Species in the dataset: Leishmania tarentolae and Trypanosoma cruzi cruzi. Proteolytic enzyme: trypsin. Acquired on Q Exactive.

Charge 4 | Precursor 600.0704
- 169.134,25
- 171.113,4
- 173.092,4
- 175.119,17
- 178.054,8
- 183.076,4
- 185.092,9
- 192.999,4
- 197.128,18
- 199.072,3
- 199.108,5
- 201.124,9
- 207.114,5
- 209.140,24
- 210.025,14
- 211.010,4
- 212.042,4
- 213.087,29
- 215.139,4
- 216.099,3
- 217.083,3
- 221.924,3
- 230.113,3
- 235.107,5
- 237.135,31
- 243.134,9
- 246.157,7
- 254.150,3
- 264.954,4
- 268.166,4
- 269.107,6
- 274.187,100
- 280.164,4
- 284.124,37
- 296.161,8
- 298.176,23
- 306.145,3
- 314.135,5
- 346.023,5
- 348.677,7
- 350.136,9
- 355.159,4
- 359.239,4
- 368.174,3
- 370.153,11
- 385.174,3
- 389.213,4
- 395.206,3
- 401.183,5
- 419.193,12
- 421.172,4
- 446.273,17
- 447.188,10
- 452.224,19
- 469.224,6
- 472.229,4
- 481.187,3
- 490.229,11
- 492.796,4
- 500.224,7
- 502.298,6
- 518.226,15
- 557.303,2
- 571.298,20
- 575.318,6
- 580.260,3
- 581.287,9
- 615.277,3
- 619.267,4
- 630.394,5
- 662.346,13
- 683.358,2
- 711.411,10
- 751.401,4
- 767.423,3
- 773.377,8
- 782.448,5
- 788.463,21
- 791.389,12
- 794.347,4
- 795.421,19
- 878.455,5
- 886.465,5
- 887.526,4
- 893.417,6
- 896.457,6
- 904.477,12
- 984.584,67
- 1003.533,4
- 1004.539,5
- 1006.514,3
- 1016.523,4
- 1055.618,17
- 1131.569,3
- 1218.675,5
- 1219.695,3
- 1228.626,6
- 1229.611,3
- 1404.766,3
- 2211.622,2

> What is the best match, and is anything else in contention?
HVSAGFPVTPDAYAPVGTKLDVR [99%]

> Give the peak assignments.
169.134 int(PV-CO), 171.113 int(TP-CO), 175.119 y1, 185.092 int(PD-CO), 197.128 int(PV), 199.108 int(TP), 201.124 int(VT), 207.114 int(AY-CO), 209.140 a2, 213.087 int(PD), 216.099 int(SAG), 235.107 int(AY), 237.135 b2, 254.150 int(PVG), 268.166 int(APV), 274.187 y2, 280.164 int(PVT-H2O), 284.124 int(PDA), 298.176 int(PVT), 306.145 int(AYA), 314.135 int(TPD), 348.677 b7^2+, 350.136 int(DAY), 385.174 int(TPDA), 389.213 y3, 395.206 b4, 421.172 int(DAYA), 447.188 int(PDAY), 452.224 b5, 492.796 y9^2+, 502.298 y4, 518.226 int(PDAYA), 581.287 b6-H2O, 615.277 int(PDAYAP), 630.394 y5, 751.401 y14^2+, 767.423 a8, 788.463 y7, 795.421 b8, 878.455 b9-H2O, 887.526 y8, 896.457 b9, 984.584 y9, 1055.618 y10, 1218.675 y11, 1404.766 y13